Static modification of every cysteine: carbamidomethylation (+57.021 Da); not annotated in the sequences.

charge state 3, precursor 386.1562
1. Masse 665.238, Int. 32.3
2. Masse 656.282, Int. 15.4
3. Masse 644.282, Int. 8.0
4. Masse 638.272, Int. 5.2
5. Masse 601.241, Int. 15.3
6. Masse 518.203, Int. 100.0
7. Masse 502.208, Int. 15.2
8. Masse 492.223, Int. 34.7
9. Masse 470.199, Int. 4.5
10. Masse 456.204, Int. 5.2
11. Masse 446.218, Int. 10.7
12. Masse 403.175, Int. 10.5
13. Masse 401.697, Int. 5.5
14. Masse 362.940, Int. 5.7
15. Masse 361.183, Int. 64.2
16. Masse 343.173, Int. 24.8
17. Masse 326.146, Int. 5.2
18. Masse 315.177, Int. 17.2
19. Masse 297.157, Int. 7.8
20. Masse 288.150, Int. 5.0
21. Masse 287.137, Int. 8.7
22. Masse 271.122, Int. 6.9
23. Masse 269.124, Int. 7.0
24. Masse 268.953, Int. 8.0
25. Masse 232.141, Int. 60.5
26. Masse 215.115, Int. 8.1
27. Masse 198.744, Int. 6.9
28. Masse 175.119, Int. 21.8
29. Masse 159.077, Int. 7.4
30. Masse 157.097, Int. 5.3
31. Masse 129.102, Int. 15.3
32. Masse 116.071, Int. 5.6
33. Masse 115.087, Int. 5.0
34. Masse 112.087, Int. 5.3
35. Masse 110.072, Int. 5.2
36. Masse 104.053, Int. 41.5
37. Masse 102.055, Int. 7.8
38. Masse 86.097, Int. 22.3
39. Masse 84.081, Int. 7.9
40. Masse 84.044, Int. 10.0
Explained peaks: 518.203 b4+, 361.183 y3+, 232.141 y2+, 104.053 immonium M, 492.223 y4+, 665.238 b5+, 343.173 y3-H2O+, 175.119 y1+, 601.241 b5-CH4SO+, 403.175 b3+, 84.044 immonium E-H2O, 215.115 y2-NH3+, 102.055 immonium E, 271.122 b2-NH3+, 112.087 immonium R-NH3, 288.150 b2+
Interpretation: MRDDM[Oxidation]MEGR
Probability: 0.99
Other possibilities: none found
PTMs: oxidation on M5
Molecular formula: C42H73N15O17S3
Monoisotopic mass: 1155.4471 Da
Share of listed intensity explained: 68%
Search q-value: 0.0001
Protein match: Glucose-6-phosphate isomerase (G4VPH5)
Location: 72-80
Taxon: Schistosoma mansoni

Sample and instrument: The specimen is from Schistosoma mansoni. Sample details: material: esophageal fragment; time: adult, 45 days after mouse infection. The protease here was trypsin.